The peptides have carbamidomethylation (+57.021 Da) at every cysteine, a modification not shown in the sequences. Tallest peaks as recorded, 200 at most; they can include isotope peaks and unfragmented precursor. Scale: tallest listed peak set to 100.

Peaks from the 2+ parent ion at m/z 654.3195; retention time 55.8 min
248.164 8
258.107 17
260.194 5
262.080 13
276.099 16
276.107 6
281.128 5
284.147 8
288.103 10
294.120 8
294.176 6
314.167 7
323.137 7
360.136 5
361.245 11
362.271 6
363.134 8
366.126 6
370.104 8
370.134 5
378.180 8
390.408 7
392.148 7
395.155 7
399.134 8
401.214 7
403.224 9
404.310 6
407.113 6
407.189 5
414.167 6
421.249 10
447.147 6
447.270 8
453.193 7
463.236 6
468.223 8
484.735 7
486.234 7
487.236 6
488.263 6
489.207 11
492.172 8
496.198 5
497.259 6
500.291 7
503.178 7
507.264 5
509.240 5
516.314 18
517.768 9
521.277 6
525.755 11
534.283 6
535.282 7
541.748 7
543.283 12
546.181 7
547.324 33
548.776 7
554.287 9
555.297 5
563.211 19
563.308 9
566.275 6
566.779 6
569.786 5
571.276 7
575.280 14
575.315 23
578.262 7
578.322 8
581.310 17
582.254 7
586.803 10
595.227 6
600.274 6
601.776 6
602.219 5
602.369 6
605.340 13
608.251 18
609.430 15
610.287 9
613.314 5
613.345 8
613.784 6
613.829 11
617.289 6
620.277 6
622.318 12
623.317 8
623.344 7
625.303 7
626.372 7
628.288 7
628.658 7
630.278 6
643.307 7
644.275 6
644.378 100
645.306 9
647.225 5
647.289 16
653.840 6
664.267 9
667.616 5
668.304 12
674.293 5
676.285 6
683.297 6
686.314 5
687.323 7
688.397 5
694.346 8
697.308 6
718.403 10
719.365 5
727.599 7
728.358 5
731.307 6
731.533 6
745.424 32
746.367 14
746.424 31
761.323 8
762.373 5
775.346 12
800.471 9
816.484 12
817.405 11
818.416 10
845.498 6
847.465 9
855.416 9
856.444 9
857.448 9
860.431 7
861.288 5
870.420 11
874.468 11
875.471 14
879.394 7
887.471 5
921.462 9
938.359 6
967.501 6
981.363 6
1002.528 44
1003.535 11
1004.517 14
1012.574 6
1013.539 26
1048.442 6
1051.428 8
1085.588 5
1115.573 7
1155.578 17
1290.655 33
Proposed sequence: ASM[Oxidation]QETPWTIK (99%)
Chemical formula: C57H90N14O19S
Calculated monoisotopic mass: 1306.6227 Da
Mass error: +1.3 ppm
Intensity explained: 24%
Bonds covered: 8 of 10
Organism: Schizosaccharomyces pombe
Peak assignments:
m/z 644.378: y5
m/z 1002.528: y8
m/z 547.324: y4
m/z 745.424: y6
m/z 563.211: b5
m/z 575.280: y9(2+)
m/z 543.283: y9-64(2+)
m/z 622.318: prec-64(2+)
m/z 1003.535: y8 isotope
m/z 874.468: y7
m/z 361.245: y3
m/z 288.103: b3-18
m/z 664.267: b6
m/z 610.287: y10-17(2+)
m/z 363.134: internal SM[Oxidation]Q
m/z 486.234: internal TPWT
m/z 626.372: y5-18
m/z 1048.442: b9
m/z 566.275: y9-18(2+)
m/z 566.779: y9-18(2+) isotope
m/z 260.194: y2

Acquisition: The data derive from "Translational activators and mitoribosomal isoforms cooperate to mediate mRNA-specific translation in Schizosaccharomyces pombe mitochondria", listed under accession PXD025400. The sample was obtained from Schizosaccharomyces pombe 927. The study identifies translational activators (Cbp7, Cbp8) and partners controlling Cytb and Cox1 synthesis in fission yeast mitochondria. cMyc-tagged Cbp7, Mrh5 and Ppr4 were immunoprecipitated from mitochondrial extracts, with an untagged wild type as control, and co-purifying proteins were identified by LC-MS/MS. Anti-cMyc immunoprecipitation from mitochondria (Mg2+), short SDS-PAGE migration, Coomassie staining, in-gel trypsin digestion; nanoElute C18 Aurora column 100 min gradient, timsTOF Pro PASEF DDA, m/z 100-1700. Experimental condition: material: mitochondria; extract: anti-cMyc immunoprecipitate. The proteins had been digested by trypsin. MS used: timsTOF Pro.